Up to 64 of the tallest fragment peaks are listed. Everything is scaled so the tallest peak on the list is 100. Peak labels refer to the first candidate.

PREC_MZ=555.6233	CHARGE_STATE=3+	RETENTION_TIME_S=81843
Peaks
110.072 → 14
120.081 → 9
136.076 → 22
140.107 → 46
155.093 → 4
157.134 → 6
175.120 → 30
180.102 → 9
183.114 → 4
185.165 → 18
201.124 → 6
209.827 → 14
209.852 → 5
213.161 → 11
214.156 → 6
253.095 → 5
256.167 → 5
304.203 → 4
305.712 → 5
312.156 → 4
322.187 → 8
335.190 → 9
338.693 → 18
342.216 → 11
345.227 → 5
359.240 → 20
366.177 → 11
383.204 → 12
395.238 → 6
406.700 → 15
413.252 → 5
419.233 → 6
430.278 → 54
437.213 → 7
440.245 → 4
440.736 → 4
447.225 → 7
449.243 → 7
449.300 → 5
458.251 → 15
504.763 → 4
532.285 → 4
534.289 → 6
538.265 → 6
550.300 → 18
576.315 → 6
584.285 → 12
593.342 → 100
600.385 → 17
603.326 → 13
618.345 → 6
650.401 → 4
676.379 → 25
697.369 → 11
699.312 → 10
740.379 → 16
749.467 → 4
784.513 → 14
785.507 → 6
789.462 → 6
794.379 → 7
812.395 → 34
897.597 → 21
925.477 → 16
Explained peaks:
175.12: y1 +R
359.24: y2 +K(prop)
430.28: y3 +A
593.34: y4 +Y
740.38: y5 +M(ox)
366.18: b3 +LDH
550.30: b4 +K(prop)
697.37: b5 +F
812.40: b6 +D
406.70: b6^2
925.48: b7 +L
342.22: y2-NH3
413.25: y3-NH3
576.32: y4-NH3
676.38: y5-CH4SO
789.46: y6-CH4SO
532.29: b4-H2O
794.38: b6-H2O
201.12: a2
534.29: prec-CH4SO^3
253.10: int. DH
256.17: int. AK(prop)
322.19: int. HK(prop)
419.23: int. YAK(prop)
437.21: int. DHK(prop)
447.23: int. K(prop)FD
584.29: int. DHK(prop)F
110.07: H immonium
120.08: F immonium
136.08: Y immonium
Candidate sequences:
#1 LDHK(prop)FDLM(ox)YAK(prop)R	90%
Mods: propionylation on K4, oxidation on M8 and propionylation on K11
Elemental formula: C76H117N19O21S
Share of listed intensity explained: 60%
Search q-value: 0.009
Order not shown by the fragments: L1-H3

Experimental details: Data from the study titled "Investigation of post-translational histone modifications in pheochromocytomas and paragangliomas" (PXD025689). Taxonomy: Homo sapiens. The peptides come from proteins digested with trypsin. Tandem mass spectra were obtained on Q Exactive HF.